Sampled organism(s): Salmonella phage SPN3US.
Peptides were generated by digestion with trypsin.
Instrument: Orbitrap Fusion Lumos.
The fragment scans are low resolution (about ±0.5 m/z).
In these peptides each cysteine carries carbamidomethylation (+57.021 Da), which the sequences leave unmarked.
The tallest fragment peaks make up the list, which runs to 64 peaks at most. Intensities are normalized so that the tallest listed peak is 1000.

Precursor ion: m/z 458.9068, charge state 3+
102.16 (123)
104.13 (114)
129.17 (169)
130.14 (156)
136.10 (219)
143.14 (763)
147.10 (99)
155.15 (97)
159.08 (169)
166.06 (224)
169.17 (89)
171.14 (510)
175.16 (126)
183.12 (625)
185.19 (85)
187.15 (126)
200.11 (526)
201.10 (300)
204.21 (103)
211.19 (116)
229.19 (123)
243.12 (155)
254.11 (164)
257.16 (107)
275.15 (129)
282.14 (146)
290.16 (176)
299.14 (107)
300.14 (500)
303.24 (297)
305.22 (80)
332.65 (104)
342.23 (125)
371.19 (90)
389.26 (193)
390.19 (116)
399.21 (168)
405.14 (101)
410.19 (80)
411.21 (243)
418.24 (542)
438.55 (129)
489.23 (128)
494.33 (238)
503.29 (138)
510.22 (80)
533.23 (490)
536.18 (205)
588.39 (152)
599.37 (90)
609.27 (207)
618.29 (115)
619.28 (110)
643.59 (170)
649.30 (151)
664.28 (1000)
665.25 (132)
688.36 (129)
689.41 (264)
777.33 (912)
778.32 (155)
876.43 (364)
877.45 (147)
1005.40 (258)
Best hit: AQGIEVLMDDRK (prob. 99%)
PTMs: none | Chemical formula: C57H99N17O20S | Monoisotopic mass: 1373.6973 Da | Matched intensity: 47% | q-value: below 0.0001 | Precursor neutral mass: 1373.699 Da | Residues the ladder does not order: A1-Q2
Labelled peaks:
104.13	imm. M
129.17	y1-H2O or b3++
147.10	y1
200.11	b2
229.19	a3
257.16	b3
300.14	b6++
303.24	y2
332.65	y5++
342.23	a4
389.26	y6++
418.24	y3
503.29	y8++
533.23	y4
588.39	y10++
664.28	y5
665.25	y5 isotope
777.33	y6
778.32	y6 isotope
876.43	y7
877.45	y7 isotope
1005.40	y8